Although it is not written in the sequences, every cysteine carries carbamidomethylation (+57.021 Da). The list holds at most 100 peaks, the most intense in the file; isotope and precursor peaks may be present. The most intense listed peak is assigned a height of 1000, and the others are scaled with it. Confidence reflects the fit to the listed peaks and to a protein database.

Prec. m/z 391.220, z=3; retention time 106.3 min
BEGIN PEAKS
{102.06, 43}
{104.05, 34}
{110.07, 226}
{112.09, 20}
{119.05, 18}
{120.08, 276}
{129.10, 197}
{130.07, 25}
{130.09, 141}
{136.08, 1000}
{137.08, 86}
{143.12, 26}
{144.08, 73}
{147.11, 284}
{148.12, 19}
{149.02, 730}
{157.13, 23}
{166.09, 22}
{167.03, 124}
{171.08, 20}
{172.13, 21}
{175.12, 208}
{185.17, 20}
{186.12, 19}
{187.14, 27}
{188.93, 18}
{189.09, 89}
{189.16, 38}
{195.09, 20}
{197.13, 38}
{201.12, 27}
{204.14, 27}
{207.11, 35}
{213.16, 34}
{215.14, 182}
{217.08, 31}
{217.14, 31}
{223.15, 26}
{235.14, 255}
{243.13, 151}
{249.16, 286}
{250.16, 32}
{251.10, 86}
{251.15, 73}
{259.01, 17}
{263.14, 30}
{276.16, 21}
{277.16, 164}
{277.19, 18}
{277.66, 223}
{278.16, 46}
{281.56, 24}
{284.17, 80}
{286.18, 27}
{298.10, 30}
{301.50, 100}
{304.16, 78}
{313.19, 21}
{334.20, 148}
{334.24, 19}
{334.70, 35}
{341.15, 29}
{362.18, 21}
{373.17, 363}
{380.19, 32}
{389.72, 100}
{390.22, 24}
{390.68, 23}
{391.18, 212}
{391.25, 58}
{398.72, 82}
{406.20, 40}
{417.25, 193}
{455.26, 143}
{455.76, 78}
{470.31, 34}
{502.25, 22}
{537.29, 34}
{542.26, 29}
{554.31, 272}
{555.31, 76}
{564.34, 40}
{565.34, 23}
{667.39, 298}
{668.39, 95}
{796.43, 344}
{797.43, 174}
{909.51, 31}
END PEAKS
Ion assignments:
- 175.12: y1 +R
- 304.16: y2 +E
- 417.25: y3 +I
- 554.31: y4 +H
- 277.66: y4^2+
- 667.39: y5 +L
- 334.20: y5^2+
- 796.43: y6 +E
- 398.72: y6^2+
- 909.51: y7 +L
- 455.26: y7^2+
- 263.14: b2 +VY
- 235.14: a2
- 215.14: internal LE-CO
- 223.15: internal LH-CO
- 243.13: internal LE
- 249.16: internal YL-CO
- 251.15: internal LH
- 277.16: internal YL
- 362.18: internal ELH-H2O
- 380.19: internal ELH
- 406.20: internal YLE
- 102.06: E immonium
- 110.07: H immonium
- 112.09: R-NH3 immonium
- 136.08: Y immonium
- 137.08: Y immonium M+1
- 250.16: internal YL-CO M+1
- 278.16: y4^2+ M+1
- 334.70: y5^2+ M+1
- 455.76: y7^2+ M+1
- 555.31: y4 M+1
- 668.39: y5 M+1
- 797.43: y6 M+1
ID: VYLELHIER [99%]
Monoisotopic mass: 1170.6397 Da
Backbone bonds with an ion: 7 of 8

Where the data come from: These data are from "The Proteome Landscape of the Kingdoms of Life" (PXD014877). Sample conditions: organism: Gallus gallus; fraction: high-pH fraction 7. Peptides were produced with trypsin as the protease. MS instrument: Q Exactive | fragmentation: HCD.